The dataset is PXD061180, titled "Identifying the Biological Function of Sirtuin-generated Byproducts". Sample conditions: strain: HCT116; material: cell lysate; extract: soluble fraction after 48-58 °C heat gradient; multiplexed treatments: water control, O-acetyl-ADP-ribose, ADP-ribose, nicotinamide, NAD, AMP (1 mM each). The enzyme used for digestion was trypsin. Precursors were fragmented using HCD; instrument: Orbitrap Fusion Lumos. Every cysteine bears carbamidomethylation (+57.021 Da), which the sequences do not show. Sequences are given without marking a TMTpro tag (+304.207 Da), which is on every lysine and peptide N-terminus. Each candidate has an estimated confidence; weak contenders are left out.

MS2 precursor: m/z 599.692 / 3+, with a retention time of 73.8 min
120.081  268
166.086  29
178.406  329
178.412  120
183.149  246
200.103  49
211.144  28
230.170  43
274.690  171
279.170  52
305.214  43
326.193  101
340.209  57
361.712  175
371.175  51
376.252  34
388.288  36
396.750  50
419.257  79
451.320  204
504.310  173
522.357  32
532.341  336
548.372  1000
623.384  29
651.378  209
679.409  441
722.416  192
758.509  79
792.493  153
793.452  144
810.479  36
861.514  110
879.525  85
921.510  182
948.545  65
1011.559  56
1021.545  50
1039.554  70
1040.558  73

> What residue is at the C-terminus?
K (lysine).

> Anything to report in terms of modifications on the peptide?
No, none.

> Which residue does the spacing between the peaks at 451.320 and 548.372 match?
The difference is 97.052, which corresponds to proline (P), residue mass 97.053.

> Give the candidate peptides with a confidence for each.
NLFLSCPIPK
Confidence in the match: 99%

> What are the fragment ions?
548.372,y2
679.409,b3
532.341,b2
120.081,imm. F
183.149,internal-PI-28
451.320,y1
274.690,y2^2
792.493,b4
861.514,b5-18
879.525,b5
758.509,y4
419.257,b1
1040.558,b6+i
1039.554,b6
1011.559,a6
371.175,internal-CPI
1021.545,b6-18
305.214,tag ion
211.144,internal-PI

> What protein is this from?
Protein phosphatase methylesterase 1 (PPME1, Q9Y570), residues 307 to 316.

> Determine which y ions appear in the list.
y1, y2 and y4.

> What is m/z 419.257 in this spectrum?
The peak at m/z 419.257 is the ion b1, which here means the first residue (N), charge 1+.

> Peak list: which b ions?
b1, b2, b3, b4, b5 and b6.